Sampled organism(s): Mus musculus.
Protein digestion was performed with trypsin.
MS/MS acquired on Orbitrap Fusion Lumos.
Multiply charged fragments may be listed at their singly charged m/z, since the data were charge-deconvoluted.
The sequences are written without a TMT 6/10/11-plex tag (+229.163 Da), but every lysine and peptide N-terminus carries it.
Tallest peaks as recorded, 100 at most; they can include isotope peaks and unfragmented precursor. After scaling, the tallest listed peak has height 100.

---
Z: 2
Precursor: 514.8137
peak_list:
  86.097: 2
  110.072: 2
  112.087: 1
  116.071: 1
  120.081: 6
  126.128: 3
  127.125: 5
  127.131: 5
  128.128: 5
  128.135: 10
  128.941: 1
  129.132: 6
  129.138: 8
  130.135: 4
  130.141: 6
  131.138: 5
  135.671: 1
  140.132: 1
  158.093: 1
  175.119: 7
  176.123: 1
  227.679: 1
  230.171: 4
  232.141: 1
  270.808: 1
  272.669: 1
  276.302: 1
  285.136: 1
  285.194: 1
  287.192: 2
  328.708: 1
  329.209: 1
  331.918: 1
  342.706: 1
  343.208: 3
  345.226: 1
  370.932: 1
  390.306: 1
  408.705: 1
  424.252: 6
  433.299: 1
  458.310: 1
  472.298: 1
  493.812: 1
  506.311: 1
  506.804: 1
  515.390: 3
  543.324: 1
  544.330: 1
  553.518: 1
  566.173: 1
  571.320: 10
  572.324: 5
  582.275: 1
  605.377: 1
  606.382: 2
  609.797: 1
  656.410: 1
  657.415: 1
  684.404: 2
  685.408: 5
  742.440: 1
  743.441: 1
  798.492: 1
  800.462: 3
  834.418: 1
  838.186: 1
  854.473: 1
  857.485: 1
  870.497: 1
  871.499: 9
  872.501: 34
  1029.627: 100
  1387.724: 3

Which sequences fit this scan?
#1 GHFLLGR (confident, 98%)

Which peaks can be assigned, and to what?
175.119	y1
232.141	y2
345.226	y3
458.310	y4
605.377	y5
742.440	y6
287.192	b1
424.252	b2
571.320	b3
684.404	b4
342.706	b4^2
158.093	y1-17
543.324	a3
656.410	a4
86.097	immonium L/I
110.072	immonium H
112.087	immonium R-17
120.081	immonium F
230.171	whole tag
126.128	tag reporter
127.125	tag reporter
127.131	tag reporter
128.128	tag reporter
128.135	tag reporter
129.132	tag reporter
129.138	tag reporter
130.135	tag reporter
130.141	tag reporter
131.138	tag reporter
176.123	y1 13C
572.324	b3 13C